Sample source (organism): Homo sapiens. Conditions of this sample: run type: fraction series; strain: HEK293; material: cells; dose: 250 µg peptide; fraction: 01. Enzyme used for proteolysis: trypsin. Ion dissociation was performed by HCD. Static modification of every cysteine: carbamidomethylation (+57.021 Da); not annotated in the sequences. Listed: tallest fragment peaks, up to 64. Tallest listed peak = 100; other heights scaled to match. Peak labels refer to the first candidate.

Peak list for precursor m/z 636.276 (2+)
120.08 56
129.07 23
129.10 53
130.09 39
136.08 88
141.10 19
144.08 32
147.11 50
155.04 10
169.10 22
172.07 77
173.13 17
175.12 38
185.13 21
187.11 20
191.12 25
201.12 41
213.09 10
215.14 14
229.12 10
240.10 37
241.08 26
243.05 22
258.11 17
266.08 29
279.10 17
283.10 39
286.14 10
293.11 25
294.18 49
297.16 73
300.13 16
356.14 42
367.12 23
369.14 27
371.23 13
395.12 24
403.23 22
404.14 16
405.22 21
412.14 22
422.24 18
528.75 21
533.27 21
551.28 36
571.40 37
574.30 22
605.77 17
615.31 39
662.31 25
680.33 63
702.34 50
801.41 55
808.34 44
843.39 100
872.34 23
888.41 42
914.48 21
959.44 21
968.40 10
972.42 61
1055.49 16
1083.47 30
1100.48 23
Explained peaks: 147.11 is y1, 294.18 is y2, 422.24 is y3, 551.28 is y4, 680.33 is y5, 843.39 is y6, 972.42 is y7, 1100.48 is y8, 172.07 is b1, 300.13 is b2, 129.10 is y1-H2O, 130.09 is y1-NH3, 405.22 is y3-NH3, 533.27 is y4-H2O, 662.31 is y5-H2O, 1083.47 is y8-NH3, 283.10 is b2-NH3, 412.14 is b3-NH3, 144.08 is a1, 240.10 is QE-H2O internal, 258.11 is QE internal, 293.11 is EY internal, 120.08 is imm F, 136.08 is imm Y
Sequences that fit: {"(+43.01)-QQEYEEQFK": 0.99}
PTMs: carbamylation on the N-terminus; Calculated monoisotopic mass: 1270.5466 Da; Share of listed intensity explained: 49%; Bonds covered: 8 of 8; Protein's organism: Homo sapiens; Observed mass: 1270.537 Da